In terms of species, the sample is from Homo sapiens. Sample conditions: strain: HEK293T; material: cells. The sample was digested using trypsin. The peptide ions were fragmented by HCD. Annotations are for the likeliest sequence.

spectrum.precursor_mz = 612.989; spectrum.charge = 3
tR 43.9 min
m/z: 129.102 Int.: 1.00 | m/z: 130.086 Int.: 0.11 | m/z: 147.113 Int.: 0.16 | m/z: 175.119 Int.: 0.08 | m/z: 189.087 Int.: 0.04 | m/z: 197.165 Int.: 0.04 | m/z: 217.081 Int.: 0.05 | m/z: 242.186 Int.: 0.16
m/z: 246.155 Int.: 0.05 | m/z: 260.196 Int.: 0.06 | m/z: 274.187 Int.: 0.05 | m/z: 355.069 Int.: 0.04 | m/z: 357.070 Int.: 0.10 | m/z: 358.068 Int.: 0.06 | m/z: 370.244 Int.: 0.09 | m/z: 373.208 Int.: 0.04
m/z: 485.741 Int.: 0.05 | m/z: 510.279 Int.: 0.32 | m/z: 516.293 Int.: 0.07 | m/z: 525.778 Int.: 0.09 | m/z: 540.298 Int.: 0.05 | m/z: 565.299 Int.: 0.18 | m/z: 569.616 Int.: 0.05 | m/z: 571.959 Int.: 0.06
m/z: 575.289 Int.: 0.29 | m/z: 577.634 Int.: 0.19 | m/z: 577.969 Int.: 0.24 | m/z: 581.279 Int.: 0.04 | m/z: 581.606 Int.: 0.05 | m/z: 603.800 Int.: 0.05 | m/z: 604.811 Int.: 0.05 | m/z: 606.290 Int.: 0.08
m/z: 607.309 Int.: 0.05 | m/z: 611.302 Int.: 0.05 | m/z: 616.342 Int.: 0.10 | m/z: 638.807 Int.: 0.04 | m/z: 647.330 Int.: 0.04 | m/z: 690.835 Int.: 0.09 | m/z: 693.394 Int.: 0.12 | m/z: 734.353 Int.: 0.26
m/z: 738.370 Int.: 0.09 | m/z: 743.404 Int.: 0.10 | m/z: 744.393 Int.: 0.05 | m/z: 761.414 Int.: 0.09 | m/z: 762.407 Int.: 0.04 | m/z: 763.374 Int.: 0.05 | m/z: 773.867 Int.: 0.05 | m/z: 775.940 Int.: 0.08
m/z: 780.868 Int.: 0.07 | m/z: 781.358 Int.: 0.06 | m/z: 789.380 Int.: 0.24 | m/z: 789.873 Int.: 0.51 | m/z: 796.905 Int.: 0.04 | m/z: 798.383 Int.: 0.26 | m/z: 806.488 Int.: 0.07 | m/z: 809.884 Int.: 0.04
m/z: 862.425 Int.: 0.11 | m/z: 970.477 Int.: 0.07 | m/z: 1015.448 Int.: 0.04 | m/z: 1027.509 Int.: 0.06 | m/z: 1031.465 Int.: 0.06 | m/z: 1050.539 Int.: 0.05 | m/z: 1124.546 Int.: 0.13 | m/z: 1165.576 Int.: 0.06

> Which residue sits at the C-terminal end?
K = lysine.

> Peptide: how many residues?
Residue count: 16.

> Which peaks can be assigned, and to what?
y1 +K (147.113), y2 +L (260.196), y5 +SSM (565.299), y6 +K (693.394), y7 +L (806.488), y9 +N[+0.9840]E (1050.539), y9 2+ (525.778), y10 +D (1165.576), y12 2+ +SQ (690.835), y13 2+ +S (734.353), y14 2+ +Q (798.383), y15 2+ +K (862.425), y15 3+ (575.289), b2 +IK (242.186), b3 +Q (370.244), b9 (1031.465), b14 2+ (789.380), y1-H2O (129.102), y1-NH3 (130.086), y11-NH3 2+ (638.807), y14-NH3 2+ (789.873), b14-NH3 2+ (780.868), parent-NH3 3+ (607.309)

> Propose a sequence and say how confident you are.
{"IKQSSQDN[+0.9840]ELKSSMLK": "99%"}